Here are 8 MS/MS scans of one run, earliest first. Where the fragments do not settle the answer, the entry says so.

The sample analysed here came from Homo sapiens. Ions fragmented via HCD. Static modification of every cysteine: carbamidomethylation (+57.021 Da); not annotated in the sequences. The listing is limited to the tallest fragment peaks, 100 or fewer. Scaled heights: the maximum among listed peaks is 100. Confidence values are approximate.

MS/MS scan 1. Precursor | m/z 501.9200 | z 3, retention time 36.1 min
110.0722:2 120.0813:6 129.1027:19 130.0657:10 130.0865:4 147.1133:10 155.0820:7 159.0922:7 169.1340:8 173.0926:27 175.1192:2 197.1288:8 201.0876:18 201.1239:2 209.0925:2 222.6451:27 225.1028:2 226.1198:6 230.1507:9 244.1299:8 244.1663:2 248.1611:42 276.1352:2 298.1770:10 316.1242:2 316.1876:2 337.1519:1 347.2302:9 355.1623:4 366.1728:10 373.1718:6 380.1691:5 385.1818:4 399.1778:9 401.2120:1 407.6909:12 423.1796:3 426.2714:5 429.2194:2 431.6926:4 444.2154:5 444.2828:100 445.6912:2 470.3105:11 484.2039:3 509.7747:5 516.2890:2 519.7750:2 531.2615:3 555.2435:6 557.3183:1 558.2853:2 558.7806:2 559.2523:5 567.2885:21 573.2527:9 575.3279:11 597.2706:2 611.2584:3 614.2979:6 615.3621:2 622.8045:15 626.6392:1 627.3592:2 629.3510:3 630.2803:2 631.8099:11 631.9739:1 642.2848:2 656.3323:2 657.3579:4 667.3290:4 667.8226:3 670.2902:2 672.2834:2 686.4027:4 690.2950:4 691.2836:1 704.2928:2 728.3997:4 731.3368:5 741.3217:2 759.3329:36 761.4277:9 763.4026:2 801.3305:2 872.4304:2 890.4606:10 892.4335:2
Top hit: (ac)-KAEDKEWMPVTK
Reliability: 80%
Next best: K(ac)AEDKEWMPVTK (prob. 10%)
Matched peaks (top candidate):
444.2828: y4
248.1611: y2
173.0926: internal AE-CO
222.6451: y4++
567.2885: y9++
129.1027: y1-H2O
201.0876: internal AE
622.8045: y10-H2O++
631.8099: y10++
575.3279: y5
298.1770: internal PVT
147.1133: y1
347.2302: y3
230.1507: y2-H2O
169.1340: internal PV-CO
244.1299: internal DK
197.1288: internal PV
159.0922: immonium W
373.1718: internal EDK
509.7747: y8++
559.2523: internal DKEW
426.2714: y4-H2O
667.3290: y11++
355.1623: internal EDK-H2O
130.0865: y1-NH3
558.7806: y9-NH3++
429.2194: internal MPVT
872.4304: y7-H2O
201.1239: internal VT
557.3183: y5-H2O

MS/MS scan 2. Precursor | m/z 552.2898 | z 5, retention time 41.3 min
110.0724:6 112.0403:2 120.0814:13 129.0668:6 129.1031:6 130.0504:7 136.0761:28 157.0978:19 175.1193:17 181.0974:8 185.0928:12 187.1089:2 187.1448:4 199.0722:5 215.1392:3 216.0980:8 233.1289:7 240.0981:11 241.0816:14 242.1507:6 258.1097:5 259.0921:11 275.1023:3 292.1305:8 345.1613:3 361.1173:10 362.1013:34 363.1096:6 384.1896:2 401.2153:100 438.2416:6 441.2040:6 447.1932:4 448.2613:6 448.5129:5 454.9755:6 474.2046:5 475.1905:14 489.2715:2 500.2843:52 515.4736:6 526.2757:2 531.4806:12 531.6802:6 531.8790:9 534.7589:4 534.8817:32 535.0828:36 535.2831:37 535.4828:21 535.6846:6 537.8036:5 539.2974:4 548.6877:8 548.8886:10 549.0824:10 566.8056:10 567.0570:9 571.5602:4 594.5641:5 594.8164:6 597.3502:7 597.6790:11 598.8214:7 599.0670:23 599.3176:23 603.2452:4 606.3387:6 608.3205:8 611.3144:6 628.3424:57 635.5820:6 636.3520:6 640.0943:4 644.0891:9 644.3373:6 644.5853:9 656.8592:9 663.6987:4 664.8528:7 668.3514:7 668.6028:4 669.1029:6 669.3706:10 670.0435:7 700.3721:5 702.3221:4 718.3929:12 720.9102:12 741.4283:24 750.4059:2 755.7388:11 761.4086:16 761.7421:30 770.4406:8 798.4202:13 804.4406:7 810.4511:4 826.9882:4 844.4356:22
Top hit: SPYQEFTDHLVKTHTRVSVQRTQ
Reliability: 99%
Next best: none
Monoisotopic mass: 2756.3994 Da | Cleavages seen: 12 of 22 | Order taken from the database: Y3-Q4, E5-F6, T7-D8, T15-V17, S18-Q23
Matched peaks:
535.2831: y22^5 iso2
535.0828: y22^5 iso1
534.8817: y22^5
761.7421: y19+++ iso1
136.0761: immonium Y
535.4828: y22^5 iso3
157.0978: a2
761.4086: y19+++
120.0814: immonium F
185.0928: b2
720.9102: y12++
718.3929: y6
597.6790: y15+++ iso1
548.8886: parent-NH3^5
669.3706: y17+++
656.8592: y11++
548.6877: parent-H2O^5
770.4406: y13++
130.0504: y1-NH3
597.3502: y15+++
129.0668: y1-H2O
438.2416: y11+++
110.0724: immonium H
515.4736: y21^5
606.3387: y10++
700.3721: y6-H2O
537.8036: y9++
826.9882: y14++

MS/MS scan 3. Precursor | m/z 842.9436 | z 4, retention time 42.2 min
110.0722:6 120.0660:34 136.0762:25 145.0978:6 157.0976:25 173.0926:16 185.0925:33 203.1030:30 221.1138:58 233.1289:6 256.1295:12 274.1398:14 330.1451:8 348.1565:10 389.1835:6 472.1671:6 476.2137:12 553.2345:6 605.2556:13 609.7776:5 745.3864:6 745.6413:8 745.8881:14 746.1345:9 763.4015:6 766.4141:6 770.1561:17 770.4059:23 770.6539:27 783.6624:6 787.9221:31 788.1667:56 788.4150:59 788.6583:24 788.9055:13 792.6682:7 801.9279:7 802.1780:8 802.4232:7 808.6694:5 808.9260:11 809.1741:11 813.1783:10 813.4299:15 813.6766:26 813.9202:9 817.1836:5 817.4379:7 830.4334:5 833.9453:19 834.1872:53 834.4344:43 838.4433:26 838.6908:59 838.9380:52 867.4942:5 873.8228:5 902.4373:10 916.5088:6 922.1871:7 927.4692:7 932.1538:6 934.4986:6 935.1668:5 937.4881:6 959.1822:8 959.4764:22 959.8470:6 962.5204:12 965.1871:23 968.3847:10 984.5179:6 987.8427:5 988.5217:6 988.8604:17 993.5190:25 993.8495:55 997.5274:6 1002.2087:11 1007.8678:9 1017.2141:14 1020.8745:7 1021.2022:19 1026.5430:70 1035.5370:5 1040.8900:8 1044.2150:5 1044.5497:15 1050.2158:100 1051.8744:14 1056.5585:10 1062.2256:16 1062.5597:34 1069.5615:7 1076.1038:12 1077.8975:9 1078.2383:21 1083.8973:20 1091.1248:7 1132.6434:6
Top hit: SPYQEFTDHLVKTHTRVSVQRTQAPAVATT
Reliability: 90%
Next best: none
Monoisotopic mass: 3367.7273 Da | Cleavages seen: 12 of 29 | Order taken from the database: S1-P2, F6-H9, V11-K12, T13-A24, P25-A26
Matched peaks:
1050.2158: b28+++
1026.5430: b27+++
838.6908: parent-NH3++++
221.1138: y2
993.8495: b26+++ iso1
838.9380: parent-NH3++++ iso1
120.0660: y1
1062.5597: y28+++ iso1
185.0925: b2
203.1030: y2-H2O
838.4433: parent-H2O++++
993.5190: b26+++
136.0762: immonium Y
157.0976: a2
965.1871: y26+++
1083.8973: b29+++
1062.2256: y28+++
274.1398: y3-H2O
605.2556: b5
476.2137: b4
962.5204: y18++
1076.1038: y20++
348.1565: b3
1007.8678: y27+++
330.1451: b3-H2O
110.0722: immonium H
937.4881: b24+++
1132.6434: y21++
553.2345: b9++
389.1835: internal PYQ
609.7776: b10++

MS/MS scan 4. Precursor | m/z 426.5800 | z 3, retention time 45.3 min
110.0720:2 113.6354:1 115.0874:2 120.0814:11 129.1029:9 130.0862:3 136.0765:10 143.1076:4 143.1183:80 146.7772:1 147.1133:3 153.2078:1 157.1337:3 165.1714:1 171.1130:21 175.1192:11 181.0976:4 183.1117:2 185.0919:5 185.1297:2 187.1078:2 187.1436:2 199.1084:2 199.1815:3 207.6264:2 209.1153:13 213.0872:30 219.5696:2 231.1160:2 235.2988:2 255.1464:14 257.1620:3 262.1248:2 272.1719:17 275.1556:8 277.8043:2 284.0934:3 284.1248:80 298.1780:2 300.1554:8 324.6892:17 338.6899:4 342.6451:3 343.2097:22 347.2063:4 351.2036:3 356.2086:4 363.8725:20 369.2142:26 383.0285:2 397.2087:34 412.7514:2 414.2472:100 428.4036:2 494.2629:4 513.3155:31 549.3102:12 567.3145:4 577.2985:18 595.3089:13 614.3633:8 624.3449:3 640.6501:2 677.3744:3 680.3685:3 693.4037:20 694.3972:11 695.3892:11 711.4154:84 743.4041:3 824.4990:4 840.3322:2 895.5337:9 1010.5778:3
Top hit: GIPDALPTVAAPR
Reliability: 99%
Next best: none
Monoisotopic mass: 1276.7139 Da | Cleavages seen: 10 of 12 | Order taken from the database: G1-I2, P3-D4
Matched peaks:
414.2472: y4
711.4154: y7
143.1183: a2
284.1248: internal PDA
397.2087: internal IPDA
513.3155: y5
213.0872: internal PD
369.2142: internal PTVA
343.2097: y3
171.1130: b2
693.4037: y7-H2O
272.1719: y2
255.1464: y2-NH3
595.3089: internal PDALPT
175.1192: y1
895.5337: y9
614.3633: y6
300.1554: internal DAL
185.0919: internal PD-CO
356.2086: y7++
824.4990: y8
181.0976: internal PT-H2O
494.2629: internal PDALP
567.3145: b6
347.2063: y7-H2O++
157.1337: internal AL-CO
257.1620: y5++
412.7514: y8++
199.1084: internal PT
207.6264: y4++
185.1297: internal AL
298.1780: internal PTV

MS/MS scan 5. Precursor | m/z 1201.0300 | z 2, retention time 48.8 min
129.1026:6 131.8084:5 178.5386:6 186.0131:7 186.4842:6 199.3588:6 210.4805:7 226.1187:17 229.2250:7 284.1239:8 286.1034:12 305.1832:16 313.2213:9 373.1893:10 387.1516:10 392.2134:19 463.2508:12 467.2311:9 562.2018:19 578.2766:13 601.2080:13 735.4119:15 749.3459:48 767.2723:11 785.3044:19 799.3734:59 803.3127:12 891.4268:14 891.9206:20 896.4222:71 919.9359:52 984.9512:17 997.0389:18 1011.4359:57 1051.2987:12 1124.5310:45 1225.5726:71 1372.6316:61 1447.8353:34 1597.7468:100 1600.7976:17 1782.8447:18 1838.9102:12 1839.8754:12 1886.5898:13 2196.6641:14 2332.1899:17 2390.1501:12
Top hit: SDTEEGPSPQFTLDFGNDASSAK via the M+1 peak
Reliability: 90%
Next best: none
Monoisotopic mass: 2399.0401 Da | Cleavages seen: 13 of 22 | Order taken from the database: S1-E5, P7-S8, P9-Q10, G16-N17, S21-K23
Matched peaks:
1597.7468: y15
896.4222: y9
1225.5726: y12
1372.6316: y13
799.3734: y15++
1011.4359: y10
919.9359: y18++
749.3459: y8
1124.5310: y11
891.9206: y17++ iso1
562.2018: b5
392.2134: y4
785.3044: b8-H2O
226.1187: internal PQ
305.1832: y3
891.4268: y17++
578.2766: y6
601.2080: b6-H2O
463.2508: y5
803.3127: b8
286.1034: b3-H2O
373.1893: internal PQF
284.1239: internal EGP
129.1026: y1-H2O

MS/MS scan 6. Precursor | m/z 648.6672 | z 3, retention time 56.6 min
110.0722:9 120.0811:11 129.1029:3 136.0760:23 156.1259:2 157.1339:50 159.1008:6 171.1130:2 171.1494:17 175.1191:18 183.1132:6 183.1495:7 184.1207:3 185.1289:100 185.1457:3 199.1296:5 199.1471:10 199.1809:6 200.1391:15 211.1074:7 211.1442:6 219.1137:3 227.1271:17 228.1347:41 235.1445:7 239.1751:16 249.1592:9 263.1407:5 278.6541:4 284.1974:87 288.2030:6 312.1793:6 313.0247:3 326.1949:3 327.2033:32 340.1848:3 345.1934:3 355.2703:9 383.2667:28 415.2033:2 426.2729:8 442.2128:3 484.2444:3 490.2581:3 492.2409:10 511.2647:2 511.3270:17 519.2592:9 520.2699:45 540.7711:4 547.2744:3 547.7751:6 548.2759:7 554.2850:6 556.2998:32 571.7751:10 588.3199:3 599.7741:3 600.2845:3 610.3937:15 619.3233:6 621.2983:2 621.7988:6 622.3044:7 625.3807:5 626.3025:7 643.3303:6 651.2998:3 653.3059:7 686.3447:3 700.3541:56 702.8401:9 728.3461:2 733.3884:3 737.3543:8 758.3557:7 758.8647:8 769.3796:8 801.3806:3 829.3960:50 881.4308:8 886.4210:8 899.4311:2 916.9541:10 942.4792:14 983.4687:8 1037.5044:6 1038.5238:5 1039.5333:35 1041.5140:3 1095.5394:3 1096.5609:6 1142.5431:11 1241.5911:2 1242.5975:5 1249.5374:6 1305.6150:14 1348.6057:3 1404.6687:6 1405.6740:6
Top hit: (carb)-LVVQVYCPLEGSPFHR
Reliability: 99%
Next best: none
Monoisotopic mass: 1942.9724 Da | Cleavages seen: 9 of 15 | Order taken from the database: L1-Y6, P13-F14
Matched peaks:
700.3541: y6
829.3960: y7
520.2699: y9++
1039.5333: y9
556.2998: y4
327.2033: internal VVQ
136.0760: immonium Y
175.1191: y1
942.4792: y8
120.0811: immonium F
110.0722: immonium H
426.2729: internal VVQV
626.3025: y5-NH3
643.3303: y5
312.1793: y2
278.6541: y4++
340.1848: internal PLE
600.2845: y10++
129.1029: a1
484.2444: internal PLEGS
415.2033: y7++
511.2647: y9-H2O++

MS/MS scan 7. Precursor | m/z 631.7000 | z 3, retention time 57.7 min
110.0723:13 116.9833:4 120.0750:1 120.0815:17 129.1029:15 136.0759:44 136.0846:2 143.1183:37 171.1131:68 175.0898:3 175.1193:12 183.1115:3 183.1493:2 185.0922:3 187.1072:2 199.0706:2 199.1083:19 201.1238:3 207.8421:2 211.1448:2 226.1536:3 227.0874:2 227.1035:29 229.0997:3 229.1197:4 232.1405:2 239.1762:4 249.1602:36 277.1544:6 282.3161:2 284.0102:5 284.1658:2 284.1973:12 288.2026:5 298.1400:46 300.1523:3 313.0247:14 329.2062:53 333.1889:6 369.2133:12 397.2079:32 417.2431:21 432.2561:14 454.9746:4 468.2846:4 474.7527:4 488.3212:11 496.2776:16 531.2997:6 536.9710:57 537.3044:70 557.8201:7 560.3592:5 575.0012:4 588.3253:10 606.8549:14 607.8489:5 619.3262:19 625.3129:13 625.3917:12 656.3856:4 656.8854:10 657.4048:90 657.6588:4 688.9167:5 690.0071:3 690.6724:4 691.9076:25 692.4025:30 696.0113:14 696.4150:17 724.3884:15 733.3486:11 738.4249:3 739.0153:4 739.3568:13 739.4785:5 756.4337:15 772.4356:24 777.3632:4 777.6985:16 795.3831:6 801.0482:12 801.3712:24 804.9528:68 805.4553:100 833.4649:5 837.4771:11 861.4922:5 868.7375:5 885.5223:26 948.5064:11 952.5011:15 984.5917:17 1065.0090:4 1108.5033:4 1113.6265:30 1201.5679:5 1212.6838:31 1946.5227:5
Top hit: AVIPEAVVEVLDPKTLIS
Reliability: 70%
Next best: none
Matched peaks:
805.4553: y15++
537.3044: y15+++
171.1131: b2
298.1400: internal PEA
143.1183: a2
397.2079: internal PEAV
692.4025: y13++
885.5223: b17-H2O++
772.4356: b15-H2O++
496.2776: internal PEAVV
284.1973: b3
656.8854: y12++
557.8201: y10++
575.0012: y16+++
300.1523: internal EAV
201.1238: y2-H2O

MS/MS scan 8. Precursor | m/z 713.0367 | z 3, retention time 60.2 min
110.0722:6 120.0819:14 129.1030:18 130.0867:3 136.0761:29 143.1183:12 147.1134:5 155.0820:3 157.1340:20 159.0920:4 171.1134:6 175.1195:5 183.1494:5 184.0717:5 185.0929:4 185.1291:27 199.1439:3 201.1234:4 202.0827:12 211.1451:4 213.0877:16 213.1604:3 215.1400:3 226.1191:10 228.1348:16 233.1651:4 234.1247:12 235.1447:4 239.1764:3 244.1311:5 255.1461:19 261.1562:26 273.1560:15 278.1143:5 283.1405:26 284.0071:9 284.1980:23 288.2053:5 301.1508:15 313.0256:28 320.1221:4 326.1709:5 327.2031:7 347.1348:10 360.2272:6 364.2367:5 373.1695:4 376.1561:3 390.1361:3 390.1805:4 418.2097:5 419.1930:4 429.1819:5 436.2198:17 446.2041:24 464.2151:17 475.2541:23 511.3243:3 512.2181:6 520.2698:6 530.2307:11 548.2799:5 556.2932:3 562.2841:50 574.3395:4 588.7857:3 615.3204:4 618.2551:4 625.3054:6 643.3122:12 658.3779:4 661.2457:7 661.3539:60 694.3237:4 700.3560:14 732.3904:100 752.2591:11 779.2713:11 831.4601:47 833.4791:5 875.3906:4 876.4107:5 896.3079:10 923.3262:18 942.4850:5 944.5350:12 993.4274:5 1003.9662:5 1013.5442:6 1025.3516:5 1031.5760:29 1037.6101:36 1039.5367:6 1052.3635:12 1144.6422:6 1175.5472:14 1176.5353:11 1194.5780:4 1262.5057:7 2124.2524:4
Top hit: GSVYPDICTISLVAVSDVNK
Reliability: 99%
Next best: none
Monoisotopic mass: 2136.0773 Da | Cleavages seen: 12 of 19 | Order taken from the database: G1-V3, Y4-T9
Matched peaks:
732.3904: y7
661.3539: y6
562.2841: y5
831.4601: y8
1031.5760: y10
136.0761: immonium Y
261.1562: y2
284.1980: internal LVA
475.2541: y4
129.1030: y1-H2O
1175.5472: b11-H2O
944.5350: y9
226.1191: b3-H2O
360.2272: y3
993.4274: b9
244.1311: b3
147.1134: y1
326.1709: internal PDI
130.0867: y1-NH3